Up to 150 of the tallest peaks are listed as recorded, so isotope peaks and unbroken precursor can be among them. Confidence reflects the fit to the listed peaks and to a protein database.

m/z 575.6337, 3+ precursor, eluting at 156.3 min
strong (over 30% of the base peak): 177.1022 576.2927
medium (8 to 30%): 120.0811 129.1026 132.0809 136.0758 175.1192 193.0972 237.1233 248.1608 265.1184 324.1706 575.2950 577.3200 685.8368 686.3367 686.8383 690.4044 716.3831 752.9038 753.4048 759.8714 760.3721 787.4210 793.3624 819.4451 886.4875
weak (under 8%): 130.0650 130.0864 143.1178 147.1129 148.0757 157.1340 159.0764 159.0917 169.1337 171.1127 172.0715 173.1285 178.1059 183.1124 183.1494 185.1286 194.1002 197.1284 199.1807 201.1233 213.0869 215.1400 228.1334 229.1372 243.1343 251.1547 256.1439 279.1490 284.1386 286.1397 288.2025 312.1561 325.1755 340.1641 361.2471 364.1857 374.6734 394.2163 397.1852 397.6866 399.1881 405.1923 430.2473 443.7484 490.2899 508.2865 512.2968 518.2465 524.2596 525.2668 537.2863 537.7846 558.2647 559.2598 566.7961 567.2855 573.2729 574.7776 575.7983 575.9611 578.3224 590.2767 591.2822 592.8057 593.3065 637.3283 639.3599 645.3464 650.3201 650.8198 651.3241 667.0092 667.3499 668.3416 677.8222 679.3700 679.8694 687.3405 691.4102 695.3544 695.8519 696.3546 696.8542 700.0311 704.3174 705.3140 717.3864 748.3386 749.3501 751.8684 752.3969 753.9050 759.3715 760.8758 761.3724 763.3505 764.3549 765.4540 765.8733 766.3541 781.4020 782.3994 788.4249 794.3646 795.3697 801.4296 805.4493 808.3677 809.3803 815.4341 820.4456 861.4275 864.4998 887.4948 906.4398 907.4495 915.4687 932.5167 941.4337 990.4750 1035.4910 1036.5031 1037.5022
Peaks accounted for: 193.0972 [a1], 120.0811 [imm F], 793.3624 [b6], 752.9038 [y13²⁺], 136.0758 [imm Y], 690.4044 [y6], 577.3200 [y5], 753.4048 [y13²⁺ 13C], 129.1026 [y1-H2O], 248.1608 [y2], 819.4451 [y7], 147.1129 [y1], 1035.4910 [b8], 397.1852 [b6²⁺], 794.3646 [b6 13C], 906.4398 [b7], 130.0864 [y1-NH3], 679.3700 [y12²⁺], 691.4102 [y6 13C], 1036.5031 [b8 13C], 753.9050 [y13²⁺ 13C2], 361.2471 [y3], 578.3224 [y5 13C], 820.4456 [y7 13C], 679.8694 [y12²⁺ 13C], 340.1641 [a2], 518.2465 [b8²⁺], 397.6866 [b6²⁺ 13C], 907.4495 [b7 13C], 286.1397 [GDI internal], 524.2596 [b3], 801.4296 [y7-H2O], 592.8057 [y11-NH3²⁺], 194.1002 [a1 13C], 490.2899 [y4], 1037.5022 [b8 13C2], 795.3697 [b6 13C2]
Match: [Carbamidomethyl]-YFRPGDIELSEITK (favoured, 70%)

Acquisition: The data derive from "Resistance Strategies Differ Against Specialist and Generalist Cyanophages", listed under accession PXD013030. Sample details: organism: Synechococcus; treatment: cyanophage infection. Peptides were generated by digestion with trypsin. MS2 spectra: HCD, acquired on Q Exactive.